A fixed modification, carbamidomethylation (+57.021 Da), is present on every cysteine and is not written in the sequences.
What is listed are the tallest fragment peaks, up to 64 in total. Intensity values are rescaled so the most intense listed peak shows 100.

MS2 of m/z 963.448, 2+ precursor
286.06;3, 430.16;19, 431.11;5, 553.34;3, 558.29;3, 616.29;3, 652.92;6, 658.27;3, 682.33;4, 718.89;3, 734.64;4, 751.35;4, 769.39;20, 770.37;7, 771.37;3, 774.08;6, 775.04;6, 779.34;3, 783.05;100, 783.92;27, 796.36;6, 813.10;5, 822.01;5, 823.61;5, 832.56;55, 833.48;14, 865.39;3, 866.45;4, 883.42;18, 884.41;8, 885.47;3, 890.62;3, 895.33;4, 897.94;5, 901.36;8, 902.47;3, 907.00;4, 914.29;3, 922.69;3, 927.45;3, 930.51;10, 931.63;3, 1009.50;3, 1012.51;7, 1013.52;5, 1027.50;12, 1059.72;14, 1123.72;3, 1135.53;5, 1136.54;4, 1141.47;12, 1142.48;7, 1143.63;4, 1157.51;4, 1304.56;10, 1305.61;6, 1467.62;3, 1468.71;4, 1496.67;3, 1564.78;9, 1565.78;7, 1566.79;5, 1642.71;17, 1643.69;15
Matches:
1. FDVPYYEENPNKPGEK	confident
Modified residues: none
Molecular formula: C88H124N20O29
Monoisotopic mass: 1924.8843 Da
Share of listed intensity explained: 56%
Bond coverage: 10 of 15
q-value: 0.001
Neutral mass: 1924.881 Da
Residues whose order the peaks leave open: F1-D2, P10-N11, P13-K16
Labelled peaks:
783.05  y13 2+
832.56  y14 2+
769.39  y7
430.16  y4
883.42  y8
1141.47  y10
1304.56  y11
1564.78  y13
884.41  y8 M+1
770.37  y7 M+1
1142.48  y10 M+1
1012.51  y9
1305.61  y11 M+1
652.92  y11 2+
1013.52  y9 M+1
1157.51  b9
866.45  y8-NH3
1468.71  a12
751.35  y7-H2O
914.29  b7
1496.67  b12
865.39  y8-H2O
1467.62  y12
558.29  y5

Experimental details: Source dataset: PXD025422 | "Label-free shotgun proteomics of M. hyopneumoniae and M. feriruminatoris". Organisms in this study: Mesomycoplasma hyopneumoniae 232 and Mycoplasma feriruminatoris. Recorded for this sample: strain: 232; material: cells; medium: Hayflick medium without glucose with 0.5% sodium pyruvate; time: 48 h growth. Digest: trypsin. Acquisition: CID on LTQ Orbitrap Velos. MS2 resolution: low (0.5 m/z tolerance).